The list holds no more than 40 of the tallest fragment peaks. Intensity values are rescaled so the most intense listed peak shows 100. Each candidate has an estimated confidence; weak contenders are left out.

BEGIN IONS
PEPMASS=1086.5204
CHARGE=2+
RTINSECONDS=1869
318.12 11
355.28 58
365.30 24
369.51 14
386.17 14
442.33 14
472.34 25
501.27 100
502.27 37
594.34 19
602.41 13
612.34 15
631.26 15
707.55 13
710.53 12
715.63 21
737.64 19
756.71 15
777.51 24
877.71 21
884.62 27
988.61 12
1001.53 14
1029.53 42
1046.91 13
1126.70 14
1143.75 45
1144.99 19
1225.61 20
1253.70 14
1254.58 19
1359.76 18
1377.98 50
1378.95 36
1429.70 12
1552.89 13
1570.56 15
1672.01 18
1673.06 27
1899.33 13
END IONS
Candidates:
1. ESTATGTM[Oxidation]PHPYPALTPEQK (90%)
Calculated monoisotopic mass: 2171.0205 Da; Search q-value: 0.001; From protein: Fructose-bisphosphate aldolase (Aldoa, A6ZI44); Location: 48-67; Neutral mass: 2171.026 Da
Labelled peaks: 318.12: b3, 472.34: b5-18, 501.27: y4, 502.27: y4 13C, 602.41: y5, 715.63: y6, 777.51: b8-18, 1001.53: a10, 1029.53: b10, 1046.91: y9, 1126.70: b11, 1143.75: y10, 1359.76: y12-18, 1377.98: y12, 1378.95: y12 13C, 1429.70: a14, 1552.89: b15-18, 1672.01: b16

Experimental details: Species sampled: Mus musculus. Sperm lysed in RIPA with DTT; SDS-PAGE, lanes cut into 12 fractions, in-gel tryptic digestion; nanoAcquity LC on HSS-T3 C18 column coupled to LTQ Orbitrap Elite; label-free quantification. The digestion used trypsin. Peptides were fragmented with CID and the spectra were recorded on LTQ Orbitrap Elite. Expect fragment mass errors of up to 0.5 m/z.